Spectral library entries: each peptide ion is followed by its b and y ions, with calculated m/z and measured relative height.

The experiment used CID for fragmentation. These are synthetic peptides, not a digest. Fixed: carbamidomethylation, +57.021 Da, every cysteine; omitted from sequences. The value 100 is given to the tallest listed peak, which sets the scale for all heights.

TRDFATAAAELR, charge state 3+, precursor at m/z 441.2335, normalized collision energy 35
- 175.1190/3 = y1
- 244.6450/8 = y4++
- 280.1635/22 = y5++
- 288.2030/24 = y2
- 296.1479/3 = b5++
- 315.6821/24 = y6++
- 346.6718/7 = b6++
- 366.2060/18 = y7++
- 373.1830/95 = b3
- 382.1903/46 = b7++
- 417.2456/100 = y3
- 453.2274/39 = b9++
- 488.2827/99 = y4
- 517.7487/8 = b10++
- 520.2514/2 = b4
- 559.3198/73 = y5
- 574.2908/6 = b11++
- 591.2885/10 = b5
- 630.3569/11 = y6
- 692.3362/13 = b6
- 731.4046/2 = y7
- 763.3734/12 = b7
- 834.4105/3 = b8

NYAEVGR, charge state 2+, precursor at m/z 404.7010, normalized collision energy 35
- 232.1404/5 = y2
- 278.1135/43 = b2
- 331.2088/9 = y3
- 347.6796/6 = y6++
- 349.1506/12 = b3
- 460.2514/23 = y4
- 478.1932/5 = b4
- 531.2885/100 = y5
- 577.2617/2 = b5

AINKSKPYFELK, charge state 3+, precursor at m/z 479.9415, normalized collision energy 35
- 147.1128/2 = y1
- 185.1284/15 = b2
- 260.1969/35 = y2
- 321.7003/17 = b6++
- 370.2267/3 = b7++
- 389.2395/2 = y3
- 398.7156/67 = y6++
- 427.2664/23 = b4
- 451.7584/3 = b8++
- 462.7631/6 = y7++
- 506.2791/20 = y8++
- 514.2984/8 = b5
- 525.2925/1 = b9++
- 536.3079/5 = y4
- 570.3266/4 = y9++
- 589.8138/17 = b10++
- 627.3481/100 = y10++
- 642.3933/13 = b6
- 646.3559/4 = b11++
- 683.8901/5 = y11++
- 699.3712/4 = y5
- 796.4240/41 = y6

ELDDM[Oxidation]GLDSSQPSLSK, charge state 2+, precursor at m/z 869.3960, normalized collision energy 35
- 347.2289/3 = y3
- 434.2609/4 = y4
- 473.1878/1 = b4
- 531.3137/100 = y5
- 620.2232/3 = b5
- 633.3057/4 = y12++
- 659.3723/26 = y6
- 677.2447/2 = b6
- 690.8192/3 = y13++
- 746.4043/13 = y7
- 748.3327/10 = y14++
- 790.3287/7 = b7
- 833.4363/27 = y8
- 905.3557/6 = b8
- 948.4633/45 = y9
- 992.3877/4 = b9
- 1061.5474/9 = y10
- 1079.4198/3 = b10
- 1118.5688/24 = y11
- 1207.4783/27 = b11
- 1265.6042/7 = y12
- 1380.6311/3 = y13
- 1495.6581/2 = y14
- 1504.6472/6 = b14
- 1591.6792/2 = b15

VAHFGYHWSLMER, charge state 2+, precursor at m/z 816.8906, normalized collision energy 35
- 304.1616/2 = y2
- 308.1717/10 = b3
- 435.2020/4 = y3
- 455.2401/6 = b4
- 479.7318/1 = y7++
- 512.2616/4 = b5
- 548.2861/4 = y4
- 589.7742/1 = y9++
- 635.3181/17 = y5
- 663.3084/14 = y10++
- 665.3135/1 = b11++
- 675.3250/20 = b6
- 729.8348/2 = b12++
- 731.8379/100 = y11++
- 767.3564/18 = y12++
- 821.3975/12 = y6
- 958.4564/37 = y7
- 998.4631/11 = b8
- 1085.4951/2 = b9
- 1121.5197/14 = y8
- 1178.5411/62 = y9
- 1198.5792/4 = b10
- 1325.6095/37 = y10
- 1329.6198/4 = b11
- 1458.6624/6 = b12
- 1462.6685/1 = y11

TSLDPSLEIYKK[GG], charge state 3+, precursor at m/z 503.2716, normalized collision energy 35
- 189.0870/14 = b2
- 261.1557/24 = y1
- 276.6606/10 = y3++
- 302.1711/7 = b3
- 333.2027/19 = y4++
- 389.2507/49 = y2
- 397.7240/10 = y5++
- 417.1980/44 = b4
- 454.2660/18 = y6++
- 497.7820/1 = y7++
- 514.2507/5 = b5
- 546.3084/87 = y8++
- 552.3140/68 = y3
- 601.2828/19 = b6
- 603.8219/51 = y9++
- 624.3295/13 = b11++
- 660.3639/100 = y10++
- 665.3981/37 = y4
- 703.8799/8 = y11++
- 714.3668/32 = b7
- 794.4407/14 = y5
- 843.4094/22 = b8
- 907.5247/6 = y6
- 956.4935/4 = b9
- 1091.6095/2 = y8

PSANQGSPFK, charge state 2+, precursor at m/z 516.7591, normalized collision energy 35
- 147.1128/5 = y1
- 185.0921/23 = b2
- 256.1292/9 = b3
- 294.1812/16 = y2
- 332.1767/2 = y6++
- 370.1721/29 = b4
- 389.1981/9 = y7++
- 391.2340/95 = y3
- 468.2327/12 = y9++
- 478.2660/27 = y4
- 498.2307/75 = b5
- 535.2875/67 = y5
- 555.2521/6 = b6
- 642.2842/16 = b7
- 663.3461/28 = y6
- 739.3369/6 = b8
- 777.3890/52 = y7
- 848.4261/100 = y8
- 886.4053/28 = b9
- 935.4581/80 = y9

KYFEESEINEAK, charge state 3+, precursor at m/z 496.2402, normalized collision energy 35
- 218.1499/10 = y2
- 284.6419/7 = b4++
- 287.6634/27 = y5++
- 292.1656/3 = b2
- 347.1925/7 = y3
- 349.1632/10 = b5++
- 352.1847/10 = y6++
- 392.6792/17 = b6++
- 395.7007/43 = y7++
- 439.2340/17 = b3
- 457.2005/73 = b7++
- 460.2220/7 = y8++
- 461.2354/73 = y4
- 513.7426/20 = b8++
- 568.2766/13 = b4
- 570.7640/3 = b9++
- 574.3195/100 = y5
- 635.2853/13 = b10++
- 670.8039/27 = b11++
- 679.8091/7 = y11++
- 697.3192/37 = b5
- 703.3621/27 = y6
- 784.3512/10 = b6
- 790.3941/13 = y7
- 913.3938/37 = b7